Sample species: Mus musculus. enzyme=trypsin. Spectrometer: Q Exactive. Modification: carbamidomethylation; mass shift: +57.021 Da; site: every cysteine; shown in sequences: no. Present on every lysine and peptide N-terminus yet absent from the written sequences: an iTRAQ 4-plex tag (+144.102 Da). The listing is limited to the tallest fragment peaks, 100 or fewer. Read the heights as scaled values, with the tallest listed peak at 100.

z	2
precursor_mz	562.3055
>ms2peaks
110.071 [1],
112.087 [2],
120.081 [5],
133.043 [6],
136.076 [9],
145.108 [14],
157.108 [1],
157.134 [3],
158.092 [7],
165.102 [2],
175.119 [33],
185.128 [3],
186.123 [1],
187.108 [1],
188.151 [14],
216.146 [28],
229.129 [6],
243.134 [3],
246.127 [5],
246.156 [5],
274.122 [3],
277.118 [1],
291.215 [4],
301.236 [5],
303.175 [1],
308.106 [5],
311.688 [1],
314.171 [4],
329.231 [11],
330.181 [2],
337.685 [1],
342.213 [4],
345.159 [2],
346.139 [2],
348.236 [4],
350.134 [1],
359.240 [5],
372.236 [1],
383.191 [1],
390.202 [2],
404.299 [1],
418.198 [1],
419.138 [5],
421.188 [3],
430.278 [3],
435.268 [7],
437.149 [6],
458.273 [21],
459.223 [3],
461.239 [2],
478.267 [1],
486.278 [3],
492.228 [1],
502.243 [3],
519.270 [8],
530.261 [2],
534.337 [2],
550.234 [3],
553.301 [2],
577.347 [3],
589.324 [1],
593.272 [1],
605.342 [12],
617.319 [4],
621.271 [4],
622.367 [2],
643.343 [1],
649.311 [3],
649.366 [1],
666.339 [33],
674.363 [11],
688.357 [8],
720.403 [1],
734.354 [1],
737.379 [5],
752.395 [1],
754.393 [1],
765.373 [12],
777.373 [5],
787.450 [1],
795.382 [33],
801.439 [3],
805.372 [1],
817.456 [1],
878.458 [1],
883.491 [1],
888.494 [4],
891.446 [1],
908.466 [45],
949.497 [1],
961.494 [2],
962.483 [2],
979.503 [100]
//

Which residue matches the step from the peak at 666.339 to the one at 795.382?
The spacing comes out at 129.043. That corresponds to glutamate (E), residue mass 129.043.

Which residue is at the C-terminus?
That is arginine (R).

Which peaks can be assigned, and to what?
175.119 is y1 +R, 246.156 is y2 +A, 359.240 is y3 +I, 519.270 is y4 +C, 666.339 is y5 +F, 795.382 is y6 +E, 908.466 is y7 +I, 216.146 is b1 +A, 329.231 is b2 +I, 458.273 is b3 +E, 605.342 is b4 +F, 765.373 is b5 +C, 878.458 is b6 +I, 949.497 is b7 +A, 157.108 is y1-H2O, 158.092 is y1-NH3, 229.129 is y2-NH3, 342.213 is y3-NH3, 502.243 is y4-NH3, 649.311 is y5-NH3, 777.373 is y6-H2O, 891.446 is y7-NH3, 188.151 is a1, 301.236 is a2, 430.278 is a3, 577.347 is a4, 737.379 is a5, 553.301 is p-H2O^2, 157.134 is IA-CO internal, 185.128 is IA internal, 243.134 is IE internal, 246.127 is CI-CO internal, 274.122 is CI internal, 277.118 is EF internal, 308.106 is FC internal, 345.159 is CIA internal, 390.202 is IEF internal, 419.138 is EFC-H2O internal, 421.188 is FCI internal, 437.149 is EFC internal, 492.228 is FCIA internal, 550.234 is IEFC internal, 112.087 is Imm-R-NH3, 120.081 is Imm-F, 133.043 is Imm-C(cam), 145.108 is whole tag

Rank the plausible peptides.
AIEFCIAR
Assignment confidence: firm

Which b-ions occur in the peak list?
b1, b2, b3, b4, b5, b6 and b7.

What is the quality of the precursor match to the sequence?
The theoretical value, m/z 562.3062, yields a relative error of -1.2 ppm.